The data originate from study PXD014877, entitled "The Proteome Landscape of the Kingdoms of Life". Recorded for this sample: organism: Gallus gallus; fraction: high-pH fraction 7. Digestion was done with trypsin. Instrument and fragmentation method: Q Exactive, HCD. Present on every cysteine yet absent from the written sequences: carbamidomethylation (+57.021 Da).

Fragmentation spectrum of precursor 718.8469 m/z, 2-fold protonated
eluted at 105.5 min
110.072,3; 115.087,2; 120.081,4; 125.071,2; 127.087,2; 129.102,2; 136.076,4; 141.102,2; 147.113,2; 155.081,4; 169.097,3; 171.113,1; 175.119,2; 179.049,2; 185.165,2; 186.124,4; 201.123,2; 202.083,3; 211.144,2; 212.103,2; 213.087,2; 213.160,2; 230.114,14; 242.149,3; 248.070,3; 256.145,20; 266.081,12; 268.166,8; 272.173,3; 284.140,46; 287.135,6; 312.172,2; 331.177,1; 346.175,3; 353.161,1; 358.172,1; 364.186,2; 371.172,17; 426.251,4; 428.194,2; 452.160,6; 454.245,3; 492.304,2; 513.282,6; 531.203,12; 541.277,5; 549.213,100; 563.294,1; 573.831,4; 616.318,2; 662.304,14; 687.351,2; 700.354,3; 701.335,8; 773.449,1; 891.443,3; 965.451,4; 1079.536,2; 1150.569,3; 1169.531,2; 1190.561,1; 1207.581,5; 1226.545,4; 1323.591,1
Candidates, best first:
1. IPGGFSEDSCVLR (good, 90%)
PTMs: only the fixed ones
Calculated monoisotopic mass: 1435.6766 Da
Precursor mass error: +1.9 ppm
Intensity explained: 13%
Bond coverage: 5 of 12
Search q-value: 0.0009
Neutral mass: 1435.679 Da
Explained peaks: imm F at 120.081; y1 at 175.119; b2 at 211.144; b3 at 268.166; b5-H2O at 454.245; b6-H2O at 541.277; y5-H2O at 616.318; y12^2+ at 662.304; y8 at 965.451; y10 at 1169.531; y11 at 1226.545; y12 at 1323.591